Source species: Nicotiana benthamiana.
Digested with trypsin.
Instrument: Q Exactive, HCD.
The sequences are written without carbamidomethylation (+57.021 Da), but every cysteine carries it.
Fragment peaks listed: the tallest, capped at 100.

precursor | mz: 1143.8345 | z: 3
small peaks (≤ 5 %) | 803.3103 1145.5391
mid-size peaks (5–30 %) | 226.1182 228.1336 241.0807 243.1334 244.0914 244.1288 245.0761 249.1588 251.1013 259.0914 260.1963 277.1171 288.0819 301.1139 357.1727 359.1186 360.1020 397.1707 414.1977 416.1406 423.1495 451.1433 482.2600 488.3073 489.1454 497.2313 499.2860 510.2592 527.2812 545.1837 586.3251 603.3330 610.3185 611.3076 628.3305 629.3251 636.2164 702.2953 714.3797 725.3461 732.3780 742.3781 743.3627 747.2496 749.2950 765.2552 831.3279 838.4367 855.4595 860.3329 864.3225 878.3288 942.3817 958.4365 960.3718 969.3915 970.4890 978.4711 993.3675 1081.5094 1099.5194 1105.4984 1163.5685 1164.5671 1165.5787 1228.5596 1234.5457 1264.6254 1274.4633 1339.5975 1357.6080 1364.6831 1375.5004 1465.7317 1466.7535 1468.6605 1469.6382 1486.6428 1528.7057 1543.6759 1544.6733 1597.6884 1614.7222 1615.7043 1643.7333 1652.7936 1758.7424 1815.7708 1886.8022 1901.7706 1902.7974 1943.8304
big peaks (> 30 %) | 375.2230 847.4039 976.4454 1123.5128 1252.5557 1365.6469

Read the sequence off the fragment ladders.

Precursor (3+) at m/z 1143.8345: neutral mass 3428.482 Da.

Beginning at water plus a proton (19.018), read the y ions from the C-terminus:
y2 260.1963: +241.1785 = perhaps K + L/I (order unknown)
y3 375.2230: +115.0267 = D
y4 488.3073: +113.0843 = L/I
y5 603.3330: +115.0257 = D
y6 732.3780: +129.0450 = E
y7 847.4039: +115.0259 = D
y8 976.4454: +129.0415 = E
y9 1123.5128: +147.0674 = F
y10 1252.5557: +129.0429 = E
y11 1365.6469: +113.0912 = L/I
y12 1528.7057: +163.0588 = Y
y13 1643.7333: +115.0276 = D
y14 1758.7424: +115.0091 = D
y15 1815.7708: +57.0284 = G
y16 1886.8022: +71.0314 = A
y17 1943.8304: +57.0282 = G
Beyond the last y ion, up to the whole peptide (MH+): 1485.66 = a gap, left open

b ladder (N-terminus first), start = proton (1.007):
b2 228.1336: +227.1263 = perhaps A + R, or L/I + N, or Q + V (order unknown)
b3 357.1727: +129.0391 = E
b4 414.1977: +57.0250 = G
b5 527.2812: +113.0835 = L/I
b6 628.3305: +101.0493 = T
b 742.3781: +114.0476 = tentatively N, or G + G
b 855.4595: +113.0814 = L/I
b 970.4890: +115.0295 = D
b 1099.5194: +129.0304 = E
b 1228.5596: +129.0402 = E
b 1357.6080: +129.0484 = E
b 1486.6428: +129.0348 = E
b 1543.6759: +57.0331 = G
b 1614.7222: +71.0463 = A

The steps fix (227.1263 Da)EGLT(114.0476 Da)LDEEEEGAGDDYLEFEDEDLD(241.1785 Da), where a mass stands for residues that they leave open. Leu and Ile weigh the same, so both are written L.

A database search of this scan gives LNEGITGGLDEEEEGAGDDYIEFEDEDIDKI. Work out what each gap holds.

227.1263: LN, 227.127 by calculation
114.0476: GG, 114.043 by calculation
241.1785: KI, 241.179 by calculation
Peptide mass: 3428.479 Da (calculated).

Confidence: 0.99
What each peak is:
1252.5557  y10
1123.5128  y9
1365.6469  y11
976.4454  y8
847.4039  y7
375.2230  y3
1815.7708  y15
527.2812  b5
1234.5457  y10-H2O
260.1963  y2
414.1977  b4
603.3330  y5
244.1288  internal-DK
1228.5596  b12
855.4595  b9
1528.7057  y12
488.3073  y4
1486.6428  b14
228.1336  b2
732.3780  y6
397.1707  b4-NH3
301.1139  internal-NEG
499.2860  a5
628.3305  b6
1643.7333  y13
1614.7222  b16
1901.7706  b19
1357.6080  b13
1099.5194  b11
970.4890  b10
1943.8304  y17
288.0819  internal-GDD
243.1334  internal-IE
838.4367  b9-NH3
245.0761  internal-DE
725.3461  b8-NH3
610.3185  b6-H2O
277.1171  internal-EF
360.1020  internal-DED
742.3781  b8
611.3076  b6-NH3
357.1727  b3
510.2592  b5-NH3
958.4365  y8-H2O
714.3797  a8
244.0914  internal-NE
1597.6884  b16-NH3
1339.5975  b13-H2O
1544.6733  b15 M+1
1468.6605  b14-H2O
1758.7424  y14
259.0914  internal-EE
1543.6759  b15
241.0807  internal-EE-H2O
1469.6382  b14-NH3
1886.8022  y16
489.1454  internal-EDED
1081.5094  b11-H2O
451.1433  internal-GDDY
1105.4984  y9-H2O
359.1186  internal-AGDD